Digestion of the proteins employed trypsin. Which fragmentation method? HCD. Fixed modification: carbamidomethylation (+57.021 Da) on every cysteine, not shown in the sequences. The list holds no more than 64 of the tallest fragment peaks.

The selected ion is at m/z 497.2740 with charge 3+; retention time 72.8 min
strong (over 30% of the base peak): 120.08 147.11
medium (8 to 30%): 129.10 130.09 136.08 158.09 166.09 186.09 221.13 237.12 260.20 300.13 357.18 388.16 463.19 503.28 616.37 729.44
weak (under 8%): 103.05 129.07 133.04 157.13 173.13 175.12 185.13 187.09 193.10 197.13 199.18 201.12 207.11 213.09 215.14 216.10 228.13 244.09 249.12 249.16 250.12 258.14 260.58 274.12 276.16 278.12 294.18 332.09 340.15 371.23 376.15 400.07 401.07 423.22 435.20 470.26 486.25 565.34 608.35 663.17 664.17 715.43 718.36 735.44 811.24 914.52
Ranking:
1. NANYIGQLLNEIK	99%
PTMs: none
Precursor error: +4.4 ppm
Intensity explained: 41%
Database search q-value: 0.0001
Measured neutral mass: 1488.800 Da
Stretches of unproven order: N1-A2, G6-Q7, N10-E11
Fragment assignments: 147.11 is y1, 186.09 is b2, 136.08 is immonium Y, 129.10 is y1-H2O, 616.37 is y5, 357.18 is LNE internal, 463.19 is b4, 130.09 is y1-NH3, 503.28 is y4, 300.13 is b3, 729.44 is y6, 260.20 is y2, 158.09 is a2, 435.20 is a4, 914.52 is y8, 371.23 is y3-H2O, 470.26 is LLNE internal, 486.25 is y4-NH3